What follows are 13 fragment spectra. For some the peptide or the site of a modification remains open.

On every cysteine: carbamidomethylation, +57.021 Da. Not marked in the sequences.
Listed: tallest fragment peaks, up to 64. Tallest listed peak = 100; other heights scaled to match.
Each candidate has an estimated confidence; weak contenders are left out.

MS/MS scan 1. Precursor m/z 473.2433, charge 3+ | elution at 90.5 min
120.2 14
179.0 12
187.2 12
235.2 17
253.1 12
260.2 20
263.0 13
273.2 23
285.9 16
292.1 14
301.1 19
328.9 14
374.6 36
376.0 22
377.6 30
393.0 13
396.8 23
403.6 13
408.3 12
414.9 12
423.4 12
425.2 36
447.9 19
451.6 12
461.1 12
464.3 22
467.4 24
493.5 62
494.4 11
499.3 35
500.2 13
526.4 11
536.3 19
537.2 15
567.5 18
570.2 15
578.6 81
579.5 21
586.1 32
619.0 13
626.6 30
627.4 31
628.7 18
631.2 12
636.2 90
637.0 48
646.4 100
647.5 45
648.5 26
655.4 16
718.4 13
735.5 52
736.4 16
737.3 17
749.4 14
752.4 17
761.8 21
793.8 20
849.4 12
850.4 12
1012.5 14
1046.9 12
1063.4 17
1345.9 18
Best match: FDGLHISLCDLK [99%]
Monoisotopic mass: 1416.7071 Da; Intensity explained: 32%; Backbone bonds with an ion: 6 of 11; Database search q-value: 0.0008; Precursor neutral mass: 1416.708 Da
Peak labels: {"immonium F": 120.2, "a2": 235.2, "y2": 260.2, "b2": 263.0, "b5++": 285.9, "a3": 292.1, "y7++": 425.2, "prec-H2O+++": 467.4, "y8++": 493.5, "b5": 570.2, "y10++": 578.6, "y11++": 636.2, "y6": 735.5, "y6 isotope": 736.4, "b7-H2O": 752.4}

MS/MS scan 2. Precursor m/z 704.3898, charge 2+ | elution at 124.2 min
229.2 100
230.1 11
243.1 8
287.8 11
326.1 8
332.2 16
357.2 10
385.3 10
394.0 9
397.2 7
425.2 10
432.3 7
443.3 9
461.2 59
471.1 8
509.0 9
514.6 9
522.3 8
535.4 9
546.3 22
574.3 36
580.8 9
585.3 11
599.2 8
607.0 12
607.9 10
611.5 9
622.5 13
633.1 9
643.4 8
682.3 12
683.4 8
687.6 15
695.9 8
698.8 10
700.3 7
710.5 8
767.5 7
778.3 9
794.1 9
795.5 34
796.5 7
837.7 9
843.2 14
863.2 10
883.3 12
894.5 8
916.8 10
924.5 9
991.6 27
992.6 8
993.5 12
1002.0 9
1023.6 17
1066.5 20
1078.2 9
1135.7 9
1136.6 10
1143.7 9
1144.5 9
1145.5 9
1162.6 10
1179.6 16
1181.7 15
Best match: STPVPEVVQELPL [99%]
Monoisotopic mass: 1406.7657 Da; Intensity explained: 24%; Backbone bonds with an ion: 6 of 12; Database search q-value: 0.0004; Precursor neutral mass: 1406.765 Da
Peak labels: {"y2": 229.2, "a4": 357.2, "b4": 385.3, "y4": 471.1, "y5": 599.2, "b7": 710.5, "y9": 1023.6, "b10": 1066.5, "b11-NH3": 1162.6, "b11": 1179.6}

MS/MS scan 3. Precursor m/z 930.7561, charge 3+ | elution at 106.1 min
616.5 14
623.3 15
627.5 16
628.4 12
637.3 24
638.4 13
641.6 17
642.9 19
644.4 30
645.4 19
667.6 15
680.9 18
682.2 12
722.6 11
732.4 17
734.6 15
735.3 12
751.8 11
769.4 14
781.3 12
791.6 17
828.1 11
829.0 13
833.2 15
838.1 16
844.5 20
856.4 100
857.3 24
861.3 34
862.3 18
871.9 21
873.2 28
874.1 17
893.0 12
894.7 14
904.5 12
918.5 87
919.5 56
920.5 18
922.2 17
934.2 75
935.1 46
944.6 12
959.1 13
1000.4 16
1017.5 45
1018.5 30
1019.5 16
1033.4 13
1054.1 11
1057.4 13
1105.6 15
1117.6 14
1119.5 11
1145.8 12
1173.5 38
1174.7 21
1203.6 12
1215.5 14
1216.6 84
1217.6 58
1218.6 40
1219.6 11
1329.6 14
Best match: SAADSTEELAEVEEGVGVVGEDNDAAAR [90%]
Monoisotopic mass: 2789.2475 Da; Intensity explained: 28%; Backbone bonds with an ion: 9 of 27; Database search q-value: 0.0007; Precursor neutral mass: 2789.246 Da
Peak labels: {"y7": 732.4, "b17++": 838.1, "y8": 861.3, "y8 isotope": 862.3, "b9": 904.5, "y9": 918.5, "y9 isotope": 919.5, "y20++ or y10-NH3": 1000.4, "y10": 1017.5, "y10 isotope": 1018.5, "y12": 1173.5, "y12 isotope": 1174.7, "b12": 1203.6, "y14": 1329.6}

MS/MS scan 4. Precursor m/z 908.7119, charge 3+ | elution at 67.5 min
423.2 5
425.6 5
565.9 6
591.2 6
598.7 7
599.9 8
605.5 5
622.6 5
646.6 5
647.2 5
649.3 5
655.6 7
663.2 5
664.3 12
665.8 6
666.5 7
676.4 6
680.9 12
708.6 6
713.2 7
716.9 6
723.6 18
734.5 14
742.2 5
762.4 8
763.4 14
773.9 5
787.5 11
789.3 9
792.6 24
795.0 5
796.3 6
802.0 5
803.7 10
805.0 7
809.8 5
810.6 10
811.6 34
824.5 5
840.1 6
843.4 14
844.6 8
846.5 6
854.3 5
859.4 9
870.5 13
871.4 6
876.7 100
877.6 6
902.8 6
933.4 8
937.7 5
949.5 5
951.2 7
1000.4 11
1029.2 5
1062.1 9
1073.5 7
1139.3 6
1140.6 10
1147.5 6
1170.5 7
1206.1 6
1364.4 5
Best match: AAMAPGGSGSGGGVNPFLSDSDEDDDEVA [60%]
Precursor neutral mass: 2723.114 Da
Peak labels: {"b17++": 708.6, "b10": 787.5, "y7": 792.6}

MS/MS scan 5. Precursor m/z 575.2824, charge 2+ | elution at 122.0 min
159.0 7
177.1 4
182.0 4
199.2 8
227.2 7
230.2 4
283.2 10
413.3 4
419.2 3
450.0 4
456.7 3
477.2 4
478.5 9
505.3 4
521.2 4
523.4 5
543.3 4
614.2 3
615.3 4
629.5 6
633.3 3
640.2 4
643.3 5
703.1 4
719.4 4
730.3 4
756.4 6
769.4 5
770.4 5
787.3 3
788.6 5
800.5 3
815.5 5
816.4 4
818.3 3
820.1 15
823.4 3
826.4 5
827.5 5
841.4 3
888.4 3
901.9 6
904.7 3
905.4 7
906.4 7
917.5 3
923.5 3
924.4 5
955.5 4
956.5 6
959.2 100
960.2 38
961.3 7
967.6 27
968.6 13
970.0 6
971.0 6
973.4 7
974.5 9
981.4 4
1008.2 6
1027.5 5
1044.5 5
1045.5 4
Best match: LLWSEWTGAS [85%]
Monoisotopic mass: 1148.5502 Da; Intensity explained: 14%; Backbone bonds with an ion: 6 of 9; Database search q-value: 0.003; Precursor neutral mass: 1148.550 Da
Peak labels: {"y2": 177.1, "a2": 199.2, "b2": 227.2, "b3": 413.3, "y5": 521.2, "b5": 629.5, "y7-H2O": 719.4, "b6": 815.5, "y8-H2O": 905.4, "y8": 923.5, "b8-H2O": 955.5, "b8": 973.4, "b9": 1044.5}

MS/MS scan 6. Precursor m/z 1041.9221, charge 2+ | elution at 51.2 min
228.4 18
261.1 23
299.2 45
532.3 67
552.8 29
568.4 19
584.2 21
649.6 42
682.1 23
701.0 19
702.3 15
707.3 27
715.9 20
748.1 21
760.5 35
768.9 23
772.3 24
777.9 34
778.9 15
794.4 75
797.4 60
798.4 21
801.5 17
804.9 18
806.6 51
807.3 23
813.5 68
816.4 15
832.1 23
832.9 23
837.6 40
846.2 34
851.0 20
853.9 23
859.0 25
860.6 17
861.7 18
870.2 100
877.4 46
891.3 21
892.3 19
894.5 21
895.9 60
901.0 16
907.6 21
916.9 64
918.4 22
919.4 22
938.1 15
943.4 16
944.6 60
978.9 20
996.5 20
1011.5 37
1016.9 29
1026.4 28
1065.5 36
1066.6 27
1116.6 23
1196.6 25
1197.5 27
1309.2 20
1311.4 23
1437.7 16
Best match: YYEQTSDMM[Oxidation]TDAVNENR [85%]
Monoisotopic mass: 2081.8306 Da; Intensity explained: 21%; Backbone bonds with an ion: 7 of 16; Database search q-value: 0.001; Precursor neutral mass: 2081.830 Da
Peak labels: {"a2": 299.2, "y4": 532.3, "b4": 584.2, "y6": 702.3, "b6": 772.3, "b7-NH3": 870.2, "y8": 918.4, "y9": 1065.5, "y9 isotope": 1066.6, "y10": 1196.6, "y11": 1311.4}

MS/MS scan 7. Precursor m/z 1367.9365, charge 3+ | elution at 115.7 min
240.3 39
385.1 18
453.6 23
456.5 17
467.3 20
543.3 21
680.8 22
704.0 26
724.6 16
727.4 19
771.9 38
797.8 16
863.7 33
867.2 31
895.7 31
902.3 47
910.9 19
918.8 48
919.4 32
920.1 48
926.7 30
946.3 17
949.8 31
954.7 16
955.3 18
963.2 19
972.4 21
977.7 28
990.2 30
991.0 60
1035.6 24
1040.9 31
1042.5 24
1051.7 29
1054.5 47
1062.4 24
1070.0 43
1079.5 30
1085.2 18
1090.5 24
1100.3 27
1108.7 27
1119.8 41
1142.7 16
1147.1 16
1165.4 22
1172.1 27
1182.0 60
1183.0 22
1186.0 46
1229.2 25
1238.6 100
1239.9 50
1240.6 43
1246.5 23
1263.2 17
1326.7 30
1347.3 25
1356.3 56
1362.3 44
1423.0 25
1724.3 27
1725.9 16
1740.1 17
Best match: no reliable match
Precursor neutral mass: 4100.788 Da

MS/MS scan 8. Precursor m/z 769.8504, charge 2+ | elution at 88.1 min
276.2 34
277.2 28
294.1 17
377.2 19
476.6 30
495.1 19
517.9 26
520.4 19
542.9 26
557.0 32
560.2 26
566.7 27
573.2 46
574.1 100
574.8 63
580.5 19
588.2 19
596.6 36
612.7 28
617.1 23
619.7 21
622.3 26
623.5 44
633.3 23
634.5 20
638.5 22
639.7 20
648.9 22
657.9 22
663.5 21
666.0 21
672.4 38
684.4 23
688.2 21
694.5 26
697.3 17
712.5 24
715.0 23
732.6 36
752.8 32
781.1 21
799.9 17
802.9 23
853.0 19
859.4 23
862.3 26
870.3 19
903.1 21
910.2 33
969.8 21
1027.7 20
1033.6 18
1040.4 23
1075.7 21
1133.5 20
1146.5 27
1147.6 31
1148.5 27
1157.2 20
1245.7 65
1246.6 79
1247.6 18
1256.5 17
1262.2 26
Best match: LYDQCHDTLVQF [98%]
Monoisotopic mass: 1537.6871 Da; Intensity explained: 22%; Backbone bonds with an ion: 5 of 11; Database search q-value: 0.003; Precursor neutral mass: 1537.686 Da
Peak labels: {"y2-H2O": 276.2, "y2": 294.1, "b4": 520.4, "y9++ or b9++": 574.1, "b10++": 623.5, "y7": 859.4, "b9": 1146.5, "y9": 1147.6, "y9 isotope": 1148.5, "b10": 1245.7}

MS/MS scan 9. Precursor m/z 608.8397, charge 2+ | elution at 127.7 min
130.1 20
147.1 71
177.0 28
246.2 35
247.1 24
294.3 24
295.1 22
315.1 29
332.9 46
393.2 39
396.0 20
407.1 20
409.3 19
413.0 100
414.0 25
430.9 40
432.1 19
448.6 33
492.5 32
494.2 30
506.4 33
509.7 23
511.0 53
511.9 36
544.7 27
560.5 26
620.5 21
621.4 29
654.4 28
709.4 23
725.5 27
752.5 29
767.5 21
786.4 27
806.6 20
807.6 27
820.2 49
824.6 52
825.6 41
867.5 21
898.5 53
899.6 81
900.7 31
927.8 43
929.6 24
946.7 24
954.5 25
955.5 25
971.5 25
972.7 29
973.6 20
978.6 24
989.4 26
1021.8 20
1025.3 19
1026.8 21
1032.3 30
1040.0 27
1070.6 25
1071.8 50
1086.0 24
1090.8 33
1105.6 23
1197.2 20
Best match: GFNPPVLVFVQ [99%]
Monoisotopic mass: 1215.6652 Da; Intensity explained: 18%; Backbone bonds with an ion: 5 of 10; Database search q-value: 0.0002; Precursor neutral mass: 1215.665 Da
Peak labels: {"y1-NH3": 130.1, "y1": 147.1, "y2": 246.2, "y3": 393.2, "b7": 725.5, "b8": 824.6, "y8": 898.5, "b9-NH3": 954.5, "b9": 971.5, "b10": 1070.6}

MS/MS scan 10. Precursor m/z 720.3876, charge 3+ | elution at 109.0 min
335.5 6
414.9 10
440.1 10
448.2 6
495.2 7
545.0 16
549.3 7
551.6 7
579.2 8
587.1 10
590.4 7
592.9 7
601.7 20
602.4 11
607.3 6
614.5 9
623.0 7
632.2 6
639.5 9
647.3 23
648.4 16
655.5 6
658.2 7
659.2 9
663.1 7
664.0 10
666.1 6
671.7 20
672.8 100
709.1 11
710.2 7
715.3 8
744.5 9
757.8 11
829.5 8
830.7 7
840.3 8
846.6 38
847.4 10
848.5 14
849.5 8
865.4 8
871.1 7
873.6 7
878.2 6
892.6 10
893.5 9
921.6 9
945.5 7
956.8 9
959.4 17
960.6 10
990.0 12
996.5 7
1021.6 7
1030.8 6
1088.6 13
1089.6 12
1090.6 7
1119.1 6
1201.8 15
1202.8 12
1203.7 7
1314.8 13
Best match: QLKPMEIN[Deamidated]PEM[Oxidation]LNKVLSR via the M+2 peak [15%]; alternatively Q[Deamidated]LKPMEINPEM[Oxidation]LNKVLSR via the M+2 peak [10%]
Precursor neutral mass: 2158.141 Da (M+2 peak)
Peak labels (top candidate): {"y11+++": 440.1, "y10-H2O++": 592.9, "y10++": 601.7, "y5": 602.4, "y16+++": 639.5, "y11++": 659.2, "y7": 829.5, "b7": 840.3, "y8-NH3": 959.4, "y8-NH3 isotope": 960.6, "y9-NH3": 1088.6}

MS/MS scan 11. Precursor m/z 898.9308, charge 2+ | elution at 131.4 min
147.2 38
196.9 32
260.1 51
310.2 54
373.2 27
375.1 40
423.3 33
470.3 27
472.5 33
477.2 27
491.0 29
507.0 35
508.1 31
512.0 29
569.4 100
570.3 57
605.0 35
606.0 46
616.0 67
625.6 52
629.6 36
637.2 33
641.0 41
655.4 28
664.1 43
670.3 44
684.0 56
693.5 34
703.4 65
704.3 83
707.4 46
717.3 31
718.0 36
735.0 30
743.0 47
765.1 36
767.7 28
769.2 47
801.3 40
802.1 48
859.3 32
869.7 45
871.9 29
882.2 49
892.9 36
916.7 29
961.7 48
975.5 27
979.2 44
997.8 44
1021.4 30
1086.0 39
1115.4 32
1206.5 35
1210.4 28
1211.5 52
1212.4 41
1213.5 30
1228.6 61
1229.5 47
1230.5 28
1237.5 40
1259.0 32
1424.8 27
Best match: DNLGSDDPEGDIPVLLQ [90%]
Monoisotopic mass: 1795.8476 Da; Intensity explained: 19%; Backbone bonds with an ion: 7 of 16; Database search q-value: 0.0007; Precursor neutral mass: 1795.847 Da
Peak labels: {"y1": 147.2, "y2": 260.1, "y3": 373.2, "b5-NH3": 470.3, "y4": 472.5, "y5": 569.4, "b7": 717.3, "b11": 1115.4, "b12-H2O": 1210.4, "b12": 1228.6, "b12 isotope": 1229.5, "b14": 1424.8}

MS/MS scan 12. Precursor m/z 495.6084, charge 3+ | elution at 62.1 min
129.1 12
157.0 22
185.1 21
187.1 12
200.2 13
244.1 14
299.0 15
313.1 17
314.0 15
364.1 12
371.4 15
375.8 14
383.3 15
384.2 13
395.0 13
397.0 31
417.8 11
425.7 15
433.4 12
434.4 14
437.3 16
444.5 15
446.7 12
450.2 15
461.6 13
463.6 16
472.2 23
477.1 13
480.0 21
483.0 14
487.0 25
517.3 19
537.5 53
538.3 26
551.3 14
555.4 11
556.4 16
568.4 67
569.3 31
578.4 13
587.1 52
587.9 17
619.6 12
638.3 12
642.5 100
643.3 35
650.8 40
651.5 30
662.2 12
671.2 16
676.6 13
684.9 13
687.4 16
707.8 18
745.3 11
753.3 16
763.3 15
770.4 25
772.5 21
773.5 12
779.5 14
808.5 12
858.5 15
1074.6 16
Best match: ALQVDADGFPVKPK [99%]
Monoisotopic mass: 1483.8035 Da; Intensity explained: 37%; Backbone bonds with an ion: 10 of 13; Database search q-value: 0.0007; Precursor neutral mass: 1483.803 Da
Peak labels: {"y1-H2O": 129.1, "a2 or b3++": 157.0, "b2": 185.1, "y2": 244.1, "b3": 313.1, "y8++": 444.5, "b9-H2O++": 450.2, "y13+++": 472.2, "y9++": 480.0, "y10++": 537.5, "y5": 568.4, "y5 isotope": 569.3, "y11++": 587.1, "y12++": 650.8, "y13++": 707.8, "b8": 770.4, "y7": 772.5, "y7 isotope": 773.5}

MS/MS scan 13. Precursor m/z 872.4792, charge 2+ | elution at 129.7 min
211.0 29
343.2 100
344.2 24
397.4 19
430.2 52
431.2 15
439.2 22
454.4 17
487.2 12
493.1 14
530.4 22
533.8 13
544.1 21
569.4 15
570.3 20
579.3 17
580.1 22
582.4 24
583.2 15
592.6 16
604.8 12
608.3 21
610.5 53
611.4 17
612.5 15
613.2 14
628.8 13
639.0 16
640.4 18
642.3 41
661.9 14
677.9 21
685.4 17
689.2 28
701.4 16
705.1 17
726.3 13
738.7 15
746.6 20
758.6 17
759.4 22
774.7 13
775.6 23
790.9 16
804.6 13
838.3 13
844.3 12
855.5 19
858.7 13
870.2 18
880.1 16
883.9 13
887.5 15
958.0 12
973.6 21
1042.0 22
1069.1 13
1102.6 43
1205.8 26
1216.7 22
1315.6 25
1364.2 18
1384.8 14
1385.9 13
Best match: none found
Precursor neutral mass: 1742.944 Da

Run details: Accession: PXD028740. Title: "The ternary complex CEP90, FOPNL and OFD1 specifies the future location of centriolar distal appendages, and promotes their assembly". The sample was sourced from Homo sapiens. Recorded for this sample: strain: HEK293 Flp-In T-REx; material: centrosome-nucleus complexes; extract: streptavidin pull-down (BioID). Proteins were cut into peptides with trypsin. Setup: Orbitrap Fusion, CID. Expect fragment mass errors of up to 0.5 m/z.